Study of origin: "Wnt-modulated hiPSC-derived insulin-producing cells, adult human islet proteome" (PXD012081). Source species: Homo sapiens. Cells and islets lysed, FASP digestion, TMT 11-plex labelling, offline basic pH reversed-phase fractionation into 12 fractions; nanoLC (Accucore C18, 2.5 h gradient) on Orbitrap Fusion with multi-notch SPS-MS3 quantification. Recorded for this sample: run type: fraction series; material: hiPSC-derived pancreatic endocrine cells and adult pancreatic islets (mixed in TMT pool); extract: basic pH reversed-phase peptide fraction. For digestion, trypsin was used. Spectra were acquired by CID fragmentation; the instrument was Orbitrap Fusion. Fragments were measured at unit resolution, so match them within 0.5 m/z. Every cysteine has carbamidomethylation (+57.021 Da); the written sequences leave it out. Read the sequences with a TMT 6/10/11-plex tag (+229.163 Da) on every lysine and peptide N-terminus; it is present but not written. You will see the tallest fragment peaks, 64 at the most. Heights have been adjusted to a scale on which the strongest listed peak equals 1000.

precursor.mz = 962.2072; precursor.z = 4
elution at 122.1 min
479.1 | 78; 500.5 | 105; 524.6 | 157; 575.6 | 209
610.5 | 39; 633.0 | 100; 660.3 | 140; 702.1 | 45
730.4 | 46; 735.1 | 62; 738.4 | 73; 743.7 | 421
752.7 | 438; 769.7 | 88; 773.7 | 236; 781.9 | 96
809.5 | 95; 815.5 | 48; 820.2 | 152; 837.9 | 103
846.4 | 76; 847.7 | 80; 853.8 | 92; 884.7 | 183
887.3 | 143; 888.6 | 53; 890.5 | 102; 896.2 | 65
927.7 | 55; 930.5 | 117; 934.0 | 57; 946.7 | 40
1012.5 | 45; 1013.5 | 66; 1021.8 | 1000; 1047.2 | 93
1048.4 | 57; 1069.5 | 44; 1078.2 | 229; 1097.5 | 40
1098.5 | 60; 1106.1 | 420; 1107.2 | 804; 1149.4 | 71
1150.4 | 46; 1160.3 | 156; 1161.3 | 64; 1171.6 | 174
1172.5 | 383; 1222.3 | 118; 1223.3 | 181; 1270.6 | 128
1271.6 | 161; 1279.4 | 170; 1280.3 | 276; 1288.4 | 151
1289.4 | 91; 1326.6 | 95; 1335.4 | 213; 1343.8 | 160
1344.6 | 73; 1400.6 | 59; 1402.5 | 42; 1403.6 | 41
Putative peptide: GGGVCINCLQNTMGINCETCIDGYYRPHK, probability 99%
Mods: only the fixed ones
Bonds covered: 12 of 28
Observed mass: 3844.800 Da
Order not fixed by the main ion series: G1-C5, I6-N7, N16-I21, D22-R26, P27-K29
Matched peaks:
  610.5 y(3)
  633.0 y(8)++
  1021.8 y(14)++
  1078.2 y(15)++
  1106.1 y(16)++
  1172.5 y(17)++
  781.9 y(17)+++
  1222.3 y(18)++
  815.5 y(18)+++
  1279.4 y(19)++
  1343.8 y(20)++
  896.2 y(20)+++
  660.3 b(5)
  887.3 b(7)
  1047.2 b(8)
  1160.3 b(9)
  1288.4 b(10)
  1402.5 b(11)
  846.4 b(14)++
  1012.5 y(14)-H2O++
  1097.5 y(16)-H2O++
  1270.6 y(19)-H2O++ or b(10)-H2O
  1048.4 b(8) M+1
  1161.3 b(9) M+1
  1289.4 b(10) M+1
  1403.6 b(11) M+1